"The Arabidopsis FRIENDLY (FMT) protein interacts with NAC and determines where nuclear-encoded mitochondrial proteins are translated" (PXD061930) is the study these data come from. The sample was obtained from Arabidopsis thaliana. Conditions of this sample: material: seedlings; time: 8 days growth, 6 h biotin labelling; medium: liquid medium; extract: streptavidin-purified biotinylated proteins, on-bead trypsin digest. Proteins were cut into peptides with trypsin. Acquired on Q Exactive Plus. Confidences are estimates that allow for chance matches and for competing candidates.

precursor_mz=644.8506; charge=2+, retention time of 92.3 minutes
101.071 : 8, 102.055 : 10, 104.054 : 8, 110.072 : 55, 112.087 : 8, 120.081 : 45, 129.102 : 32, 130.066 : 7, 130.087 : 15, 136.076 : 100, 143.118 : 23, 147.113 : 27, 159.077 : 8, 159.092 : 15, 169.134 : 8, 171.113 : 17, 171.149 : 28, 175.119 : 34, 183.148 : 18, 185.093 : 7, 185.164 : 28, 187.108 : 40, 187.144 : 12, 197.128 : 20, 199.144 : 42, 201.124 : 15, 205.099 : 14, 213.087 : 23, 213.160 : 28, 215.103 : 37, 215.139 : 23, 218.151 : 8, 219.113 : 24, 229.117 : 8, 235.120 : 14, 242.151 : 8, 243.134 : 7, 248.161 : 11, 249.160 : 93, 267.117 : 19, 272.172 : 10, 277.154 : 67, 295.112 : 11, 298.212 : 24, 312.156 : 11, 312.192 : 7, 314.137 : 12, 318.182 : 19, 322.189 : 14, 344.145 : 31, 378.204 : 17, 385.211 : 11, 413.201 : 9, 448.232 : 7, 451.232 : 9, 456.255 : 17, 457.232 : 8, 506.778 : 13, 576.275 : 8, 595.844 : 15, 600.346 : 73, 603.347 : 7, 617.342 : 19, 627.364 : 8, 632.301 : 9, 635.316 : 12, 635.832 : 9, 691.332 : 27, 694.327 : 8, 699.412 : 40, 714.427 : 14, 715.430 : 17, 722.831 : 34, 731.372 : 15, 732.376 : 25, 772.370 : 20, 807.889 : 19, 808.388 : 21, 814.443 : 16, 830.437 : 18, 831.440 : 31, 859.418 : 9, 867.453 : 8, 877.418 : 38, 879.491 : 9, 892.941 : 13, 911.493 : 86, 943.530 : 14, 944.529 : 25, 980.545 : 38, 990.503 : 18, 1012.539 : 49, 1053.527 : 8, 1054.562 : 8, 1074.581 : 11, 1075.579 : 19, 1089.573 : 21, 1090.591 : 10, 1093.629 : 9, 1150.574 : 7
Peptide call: YITPDVPQLSR (very high, 99%)
PTMs: none; Calculated monoisotopic mass: 1287.6823 Da; Intensity explained: 31%; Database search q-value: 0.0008; Precursor neutral mass: 1287.687 Da; Order taken from the database: Y1-I2, P7-S10
Ion assignments: immonium Q = 101.071, immonium R-NH3 = 112.087, immonium Y = 136.076, y1 = 175.119, a2 = 249.160, b2 = 277.154, int. PDV = 312.156, int. ITP = 312.192, int. TPD = 314.137, b3 = 378.204, int. TPDV = 413.201, y8 2+ = 456.255, y9 2+ = 506.778, y5 = 600.346, y6 = 699.412, y7 = 814.443, y8 = 911.493, y9 = 1012.539
Probable second peptide in the scan: DVEIVVENVDR/2 at m/z 643.83, with b2 = 215.103, b3 = 344.145, b4 = 457.232, y5 = 632.301, y6 = 731.372, y7 = 830.437